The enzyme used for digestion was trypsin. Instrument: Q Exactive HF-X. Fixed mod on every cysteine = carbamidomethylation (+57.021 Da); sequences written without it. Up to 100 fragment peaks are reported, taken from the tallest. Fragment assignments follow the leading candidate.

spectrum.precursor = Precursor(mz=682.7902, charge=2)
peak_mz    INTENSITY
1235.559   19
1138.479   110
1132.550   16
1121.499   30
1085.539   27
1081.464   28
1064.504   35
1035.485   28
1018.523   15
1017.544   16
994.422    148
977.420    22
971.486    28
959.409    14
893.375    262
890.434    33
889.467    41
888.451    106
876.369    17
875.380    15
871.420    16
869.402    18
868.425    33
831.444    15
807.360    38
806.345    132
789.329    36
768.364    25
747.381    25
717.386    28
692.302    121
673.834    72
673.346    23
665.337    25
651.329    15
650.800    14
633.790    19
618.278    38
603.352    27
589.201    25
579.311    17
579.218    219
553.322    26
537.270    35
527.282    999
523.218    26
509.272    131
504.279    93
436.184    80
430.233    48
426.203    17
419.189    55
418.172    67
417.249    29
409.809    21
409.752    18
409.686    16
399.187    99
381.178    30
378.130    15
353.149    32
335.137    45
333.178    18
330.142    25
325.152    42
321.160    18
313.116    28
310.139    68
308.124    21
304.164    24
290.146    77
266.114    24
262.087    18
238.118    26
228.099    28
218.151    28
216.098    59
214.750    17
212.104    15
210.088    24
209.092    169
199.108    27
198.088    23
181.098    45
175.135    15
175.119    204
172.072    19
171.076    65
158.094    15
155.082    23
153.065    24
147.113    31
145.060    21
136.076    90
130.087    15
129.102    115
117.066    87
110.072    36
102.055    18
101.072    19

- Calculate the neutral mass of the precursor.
  A neutral mass of 1363.566 Da follows from (m/z − 1.00728) × 2.

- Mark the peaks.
  175.12,y1 +R
290.15,y2 +D
419.19,y3 +E
579.22,y4 +C
692.30,y5 +I
806.35,y6 +N
893.38,y7 +S
994.42,y8 +T
1081.46,y9 +S
1138.48,y10 +G
158.09,y1-NH3
209.09,b2-H2O
266.11,b3-H2O
353.15,b4-H2O
102.06,a1
199.11,a2

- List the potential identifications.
  - EPGSTSNICEDR [99%]
Apparently also in the isolation window: TNNM[+15.9949]GNNVSLER (2+), giving b2 216.10, y2 304.16, b3 330.14, y3 417.25, y4 504.28, y6 717.39, y8 888.45, y9 1035.49